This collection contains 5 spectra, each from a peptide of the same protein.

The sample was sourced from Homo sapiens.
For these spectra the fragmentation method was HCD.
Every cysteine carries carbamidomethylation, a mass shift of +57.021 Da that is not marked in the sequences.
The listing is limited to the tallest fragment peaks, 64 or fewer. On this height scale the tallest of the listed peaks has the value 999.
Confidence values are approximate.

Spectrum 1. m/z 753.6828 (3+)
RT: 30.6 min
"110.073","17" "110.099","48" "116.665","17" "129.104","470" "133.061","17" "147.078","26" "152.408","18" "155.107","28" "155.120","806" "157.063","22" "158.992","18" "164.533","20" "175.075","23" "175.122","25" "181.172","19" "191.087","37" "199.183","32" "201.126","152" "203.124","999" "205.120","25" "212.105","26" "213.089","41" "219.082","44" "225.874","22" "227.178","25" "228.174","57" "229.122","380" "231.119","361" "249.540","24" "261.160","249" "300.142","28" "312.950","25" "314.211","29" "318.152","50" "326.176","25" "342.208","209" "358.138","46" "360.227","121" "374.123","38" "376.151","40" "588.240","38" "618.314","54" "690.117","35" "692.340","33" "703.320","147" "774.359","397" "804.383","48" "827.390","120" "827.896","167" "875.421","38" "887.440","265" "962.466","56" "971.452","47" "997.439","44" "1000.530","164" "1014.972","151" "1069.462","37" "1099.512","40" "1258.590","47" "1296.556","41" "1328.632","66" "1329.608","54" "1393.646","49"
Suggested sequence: VMSSSNPDLAGTHSAADEEVKN
Probability correct: 0.99
Assigned peaks:
203.124,a_2+
231.119,b_2+
261.160,y_2+
827.896,y_16++ iso1
1014.972,y_20++
703.320,b_7+
360.227,y_3+
827.390,y_16++
1328.632,y_13+
962.466,y_9+
618.314,y_5+
318.152,b_3+
804.383,y_7+
971.452,y_19++
376.151,int SSSN
1099.512,y_10+
588.240,b_6-H2O+
875.421,y_8+
374.123,int DEE
300.142,b_3-H2O+
326.176,int PDL
110.073,imm. H
133.061,y_1+

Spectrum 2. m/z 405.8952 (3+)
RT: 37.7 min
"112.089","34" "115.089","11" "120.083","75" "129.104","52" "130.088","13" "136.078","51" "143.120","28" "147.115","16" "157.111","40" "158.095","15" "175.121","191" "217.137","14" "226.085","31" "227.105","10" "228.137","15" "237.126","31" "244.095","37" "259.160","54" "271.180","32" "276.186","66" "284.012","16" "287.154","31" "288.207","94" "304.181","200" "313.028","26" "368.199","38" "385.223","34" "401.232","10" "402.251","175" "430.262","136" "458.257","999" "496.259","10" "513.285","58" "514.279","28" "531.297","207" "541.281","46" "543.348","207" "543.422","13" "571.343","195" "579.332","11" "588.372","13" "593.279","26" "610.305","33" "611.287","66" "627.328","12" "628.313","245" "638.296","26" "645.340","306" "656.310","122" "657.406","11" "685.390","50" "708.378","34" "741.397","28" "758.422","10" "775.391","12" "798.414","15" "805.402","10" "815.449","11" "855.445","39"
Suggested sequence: RFPGLNENLR
Probability correct: 0.99
Assigned peaks:
458.257,b_4+
645.340,y_5+
628.313,y_5-NH3+
531.297,y_4+
543.348,a_5+
304.181,b_2+
571.343,b_5+
175.121,y_1+
402.251,y_3+
430.262,a_4+
288.207,y_2+
120.083,imm. F
276.186,a_2+
513.285,y_4-H2O+
685.390,b_6+
157.111,y_1-H2O+
244.095,int NE
112.089,imm. R-NH3
385.223,y_3-NH3+
271.180,y_2-NH3+
287.154,b_2-NH3+
226.085,int NE-H2O
741.397,y_6-NH3+
798.414,y_7-NH3+
228.137,int LN
158.095,y_1-NH3+
627.328,y_5-H2O+
815.449,y_7+
758.422,y_6+
401.232,b_3+

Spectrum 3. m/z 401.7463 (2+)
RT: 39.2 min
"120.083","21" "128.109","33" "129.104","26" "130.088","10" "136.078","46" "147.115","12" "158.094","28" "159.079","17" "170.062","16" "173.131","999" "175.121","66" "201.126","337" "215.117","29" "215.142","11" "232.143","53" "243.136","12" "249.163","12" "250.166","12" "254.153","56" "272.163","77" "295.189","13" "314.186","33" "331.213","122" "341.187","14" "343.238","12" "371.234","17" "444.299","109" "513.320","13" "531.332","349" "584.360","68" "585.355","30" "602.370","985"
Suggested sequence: SLASLVGR
Probability correct: 0.99
Assigned peaks:
173.131,a_2+
602.370,y_6+
531.332,y_5+
201.126,b_2+
331.213,y_3+
444.299,y_4+
272.163,b_3+
584.360,y_6-H2O+
175.121,y_1+
254.153,b_3-H2O+
232.143,y_2+
314.186,y_3-NH3+
215.117,y_2-NH3+
158.094,y_1-NH3+
371.234,int ASLV
159.079,int AS
341.187,b_4-H2O+
513.320,y_5-H2O+

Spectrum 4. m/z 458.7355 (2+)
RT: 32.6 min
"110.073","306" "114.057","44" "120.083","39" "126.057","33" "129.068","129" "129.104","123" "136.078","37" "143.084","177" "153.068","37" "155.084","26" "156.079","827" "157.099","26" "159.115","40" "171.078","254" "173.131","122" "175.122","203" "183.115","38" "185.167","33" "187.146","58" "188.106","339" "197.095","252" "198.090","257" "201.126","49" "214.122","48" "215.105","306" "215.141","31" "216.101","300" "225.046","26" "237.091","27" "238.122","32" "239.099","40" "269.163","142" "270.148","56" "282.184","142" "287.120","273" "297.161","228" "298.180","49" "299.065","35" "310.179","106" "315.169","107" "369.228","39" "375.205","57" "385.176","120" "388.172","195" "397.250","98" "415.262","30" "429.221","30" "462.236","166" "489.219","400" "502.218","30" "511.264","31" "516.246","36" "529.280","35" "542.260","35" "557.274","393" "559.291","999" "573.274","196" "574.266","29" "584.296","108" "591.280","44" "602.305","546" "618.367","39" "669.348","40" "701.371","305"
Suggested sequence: NTVLTTMH
Probability correct: 0.99
Assigned peaks:
156.079,y_1+
602.305,y_5+
489.219,y_4+
188.106,a_2+
110.073,imm. H
701.371,y_6+
216.101,b_2+
287.120,y_2+
198.090,b_2-H2O+
297.161,b_3-H2O+
388.172,y_3+
173.131,int TV-CO
584.296,y_5-H2O+
315.169,b_3+
187.146,int LT-CO
201.126,int TV
183.115,int TV-H2O
215.141,int LT
415.262,int TVLT

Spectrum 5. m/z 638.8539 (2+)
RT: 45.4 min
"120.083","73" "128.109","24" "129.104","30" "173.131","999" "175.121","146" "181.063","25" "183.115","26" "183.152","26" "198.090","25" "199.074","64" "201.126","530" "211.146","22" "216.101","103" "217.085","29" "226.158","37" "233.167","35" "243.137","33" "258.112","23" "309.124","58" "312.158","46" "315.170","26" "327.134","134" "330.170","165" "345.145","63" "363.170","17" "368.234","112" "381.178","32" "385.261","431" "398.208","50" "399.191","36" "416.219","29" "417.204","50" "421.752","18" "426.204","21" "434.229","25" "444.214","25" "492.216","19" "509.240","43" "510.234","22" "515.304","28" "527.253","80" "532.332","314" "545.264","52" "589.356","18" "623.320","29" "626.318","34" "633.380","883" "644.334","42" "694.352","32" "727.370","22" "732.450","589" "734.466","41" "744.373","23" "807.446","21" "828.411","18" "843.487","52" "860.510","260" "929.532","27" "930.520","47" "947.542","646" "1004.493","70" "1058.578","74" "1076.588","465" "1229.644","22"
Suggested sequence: SLESQVTFPIR
Probability correct: 0.99
Assigned peaks:
173.131,a_2+
633.380,y_5+
947.542,y_8+
732.450,y_6+
201.126,b_2+
1076.588,y_9+
385.261,y_3+
532.332,y_4+
860.510,y_7+
330.170,b_3+
175.121,y_1+
327.134,int ESQ-H2O
368.234,y_3-NH3+
216.101,int SQ
527.253,b_5-H2O+
1058.578,y_9-H2O+
120.083,imm. F
199.074,int ES-H2O
345.145,int ESQ
545.264,b_5+
843.487,y_7-NH3+
417.204,b_4+
930.520,y_8-NH3+
312.158,b_3-H2O+
644.334,b_6+
399.191,b_4-H2O+
626.318,b_6-H2O+
243.137,int LE
416.219,int SQVT
217.085,int ES
515.304,y_4-NH3+
929.532,y_8-H2O+
183.152,int PI-CO
183.115,b_2-H2O+
315.170,int SQV
198.090,int SQ-H2O
444.214,int ESQV
727.370,b_7-H2O+
211.146,int PI
421.752,y_7-H2O++

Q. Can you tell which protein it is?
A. Dedicator of cytokinesis protein 8 (DOCK8, Q8NF50).